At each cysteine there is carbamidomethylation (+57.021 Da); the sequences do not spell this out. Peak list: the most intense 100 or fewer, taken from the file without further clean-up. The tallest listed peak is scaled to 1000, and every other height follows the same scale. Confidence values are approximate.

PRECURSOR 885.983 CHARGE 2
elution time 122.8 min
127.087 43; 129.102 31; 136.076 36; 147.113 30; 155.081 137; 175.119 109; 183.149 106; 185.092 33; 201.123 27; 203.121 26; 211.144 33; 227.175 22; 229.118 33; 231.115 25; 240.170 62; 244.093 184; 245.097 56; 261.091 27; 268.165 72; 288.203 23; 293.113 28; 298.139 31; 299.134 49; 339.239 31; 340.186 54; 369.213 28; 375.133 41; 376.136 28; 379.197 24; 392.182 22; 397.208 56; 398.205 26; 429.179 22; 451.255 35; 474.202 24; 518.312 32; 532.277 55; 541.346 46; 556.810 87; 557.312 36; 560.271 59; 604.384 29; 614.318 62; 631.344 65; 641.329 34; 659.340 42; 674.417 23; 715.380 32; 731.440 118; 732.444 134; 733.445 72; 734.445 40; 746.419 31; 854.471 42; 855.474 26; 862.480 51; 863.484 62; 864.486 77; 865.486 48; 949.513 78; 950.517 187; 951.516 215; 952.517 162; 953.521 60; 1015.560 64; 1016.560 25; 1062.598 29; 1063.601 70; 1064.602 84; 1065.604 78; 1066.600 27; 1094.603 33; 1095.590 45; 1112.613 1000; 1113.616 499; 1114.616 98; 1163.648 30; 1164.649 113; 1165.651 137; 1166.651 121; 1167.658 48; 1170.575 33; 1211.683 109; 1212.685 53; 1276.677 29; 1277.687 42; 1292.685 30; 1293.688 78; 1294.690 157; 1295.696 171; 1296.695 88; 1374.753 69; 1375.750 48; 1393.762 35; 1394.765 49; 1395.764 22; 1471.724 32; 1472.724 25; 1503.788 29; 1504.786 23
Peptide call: GPIEYVPPATVEVMLR
Match confidence: 90%
Molecular formula: C81H131N19O23S
Intensity explained: 44%
Bond coverage: 10 of 15
Protein match: Major vault protein (mvp, A0A8C4DMN4)
Protein positions: 396-411
Measured neutral mass: 1769.951 Da
Stretches of unproven order: G1-P2, P8-T10, V11-E12, V13-M14
Ion assignments: 175.119 is y1 | 288.203 is y2 | 518.312 is y4 | 746.419 is y6 | 1015.560 is y9 | 1112.613 is y10 | 556.810 is y10++ | 1211.683 is y11 | 1374.753 is y12 | 1503.788 is y13 | 155.081 is b2 | 268.165 is b3 | 397.208 is b4 | 560.271 is b5 | 659.340 is b6 | 1094.603 is y10-H2O | 1095.590 is y10-NH3 | 379.197 is b4-H2O | 641.329 is b6-H2O | 127.087 is a2 | 240.170 is a3 | 369.213 is a4 | 532.277 is a5 | 631.344 is a6 | 340.186 is int. PIE | 392.182 is int. EYV | 136.076 is immonium Y | 557.312 is y10++ isotope | 1016.560 is y9 isotope | 1113.616 is y10 isotope | 1114.616 is y10 2nd isotope | 1212.685 is y11 isotope | 1375.750 is y12 isotope | 1504.786 is y13 isotope

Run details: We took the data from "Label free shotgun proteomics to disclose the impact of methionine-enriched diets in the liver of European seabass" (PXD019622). Sample: Dicentrarchus labrax. Conditions of this sample: material: liver; time: 85 days of feeding. Peptides were generated by digestion with trypsin. The instrument used was Q Exactive.